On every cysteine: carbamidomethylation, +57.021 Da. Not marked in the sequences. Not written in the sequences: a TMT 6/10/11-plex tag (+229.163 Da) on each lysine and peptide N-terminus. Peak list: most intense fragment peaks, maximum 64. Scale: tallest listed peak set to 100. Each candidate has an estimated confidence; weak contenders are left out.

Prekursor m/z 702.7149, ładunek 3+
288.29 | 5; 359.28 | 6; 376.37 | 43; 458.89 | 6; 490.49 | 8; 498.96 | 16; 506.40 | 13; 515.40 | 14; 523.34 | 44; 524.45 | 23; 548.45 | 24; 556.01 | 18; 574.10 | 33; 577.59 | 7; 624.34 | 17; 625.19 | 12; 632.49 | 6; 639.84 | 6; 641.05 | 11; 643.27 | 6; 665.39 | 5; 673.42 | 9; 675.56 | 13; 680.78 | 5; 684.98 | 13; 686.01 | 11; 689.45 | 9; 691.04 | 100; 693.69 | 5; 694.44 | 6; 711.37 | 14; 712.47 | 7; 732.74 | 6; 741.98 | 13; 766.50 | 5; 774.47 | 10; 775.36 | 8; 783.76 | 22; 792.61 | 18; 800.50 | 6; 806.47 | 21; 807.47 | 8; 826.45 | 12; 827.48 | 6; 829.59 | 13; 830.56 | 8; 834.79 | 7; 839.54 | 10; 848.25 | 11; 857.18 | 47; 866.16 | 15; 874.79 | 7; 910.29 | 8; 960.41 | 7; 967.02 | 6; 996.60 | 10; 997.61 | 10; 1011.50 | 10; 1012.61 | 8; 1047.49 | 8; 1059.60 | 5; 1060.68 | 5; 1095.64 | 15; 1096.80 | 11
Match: VLNSYW(kyn)VGQDSTFK
Confidence: 90%
Theoretical neutral mass: 2105.1199 Da
Mass error: +1.4 ppm
Matched intensity: 49%
Bond coverage: 9 of 13
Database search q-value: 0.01
Taxon: Paratrimastix pyriformis
Observed mass: 2105.123 Da
Order not shown by the fragments: V1-S4, G8-Q9
Identified fragments:
- 359.28: y1-NH3
- 376.37: y1
- 498.96: b6++
- 506.40: y7++
- 523.34: y2
- 548.45: b7++
- 556.01: y8++
- 624.34: y3
- 641.05: b9++
- 643.27: b4
- 689.45: b10-H2O++
- 694.44: y4-NH3
- 711.37: y4
- 712.47: y4 isotope
- 741.98: b11++
- 792.61: b12++
- 806.47: b5
- 807.47: b5 isotope
- 826.45: y5
- 827.48: y5 isotope
- 857.18: b13-H2O++
- 866.16: b13++
- 996.60: b6
- 1011.50: y7
- 1012.61: y7 isotope
- 1095.64: b7
- 1096.80: b7 isotope

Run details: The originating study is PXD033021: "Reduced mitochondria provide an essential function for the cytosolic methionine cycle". Organism: Paratrimastix pyriformis. The sample: material: cells; tmt channels: differential centrifugation subcellular fractions (LOPIT). Protein cleavage by trypsin. MS2 spectra: CID, acquired on Orbitrap Fusion. Fragment tolerance: 0.5 m/z.